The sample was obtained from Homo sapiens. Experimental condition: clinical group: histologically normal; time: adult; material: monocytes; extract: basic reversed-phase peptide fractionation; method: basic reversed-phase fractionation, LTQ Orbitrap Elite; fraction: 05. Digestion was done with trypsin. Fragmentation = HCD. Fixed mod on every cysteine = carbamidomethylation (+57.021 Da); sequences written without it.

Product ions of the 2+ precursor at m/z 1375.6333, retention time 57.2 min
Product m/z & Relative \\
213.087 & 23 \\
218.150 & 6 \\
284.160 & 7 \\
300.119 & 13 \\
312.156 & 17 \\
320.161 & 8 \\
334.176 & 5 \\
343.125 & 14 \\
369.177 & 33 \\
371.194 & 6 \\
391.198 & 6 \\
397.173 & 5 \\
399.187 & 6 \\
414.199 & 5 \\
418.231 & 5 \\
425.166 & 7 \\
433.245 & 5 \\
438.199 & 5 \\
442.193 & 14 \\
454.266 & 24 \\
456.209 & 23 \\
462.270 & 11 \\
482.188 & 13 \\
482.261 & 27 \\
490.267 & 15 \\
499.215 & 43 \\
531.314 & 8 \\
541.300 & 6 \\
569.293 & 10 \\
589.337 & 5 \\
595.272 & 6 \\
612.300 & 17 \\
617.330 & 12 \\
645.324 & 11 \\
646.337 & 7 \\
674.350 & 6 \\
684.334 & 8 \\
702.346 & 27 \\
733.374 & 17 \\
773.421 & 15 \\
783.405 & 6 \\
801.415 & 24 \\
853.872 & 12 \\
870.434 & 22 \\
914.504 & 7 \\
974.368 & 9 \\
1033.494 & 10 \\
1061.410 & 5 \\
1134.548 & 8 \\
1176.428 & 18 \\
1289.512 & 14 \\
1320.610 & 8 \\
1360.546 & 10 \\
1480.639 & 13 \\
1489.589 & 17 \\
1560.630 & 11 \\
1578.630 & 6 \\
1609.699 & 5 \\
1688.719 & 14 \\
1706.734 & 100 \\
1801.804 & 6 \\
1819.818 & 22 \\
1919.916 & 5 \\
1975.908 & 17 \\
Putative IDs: {"[Carbamyl]-SPDVGLYGVIPECGETYHSDLAEAK": "99%"}
Mods: carbamylation on the N-terminus | Error: -0.8 ppm | Observed mass: 2749.252 Da | Residues whose order the peaks leave open: S1-D3, G8-V9, P11-E12, G14-E15, A22-E23, A24-K25
Fragment ions: y2 218.150, y4 418.231, y5 531.314, y6 646.337, y7 733.374, y8 870.434, y9 1033.494, y10 1134.548, y12 1320.610, y13 1480.639, y15 1706.734, y15 2+ 853.872, y16 1819.818, y18 1975.908, b3 343.125, b4 442.193, b5 499.215, b6 612.300, y15-H2O 1688.719, y16-H2O 1801.804, a4 414.199, int. PD 213.087, int. PDV 312.156, int. YGV 320.161, int. GLY 334.176, int. PDVG 369.177, int. GLYG 391.198, int. VGLY 433.245, int. PDVGL 482.261, int. PDVGLY 645.324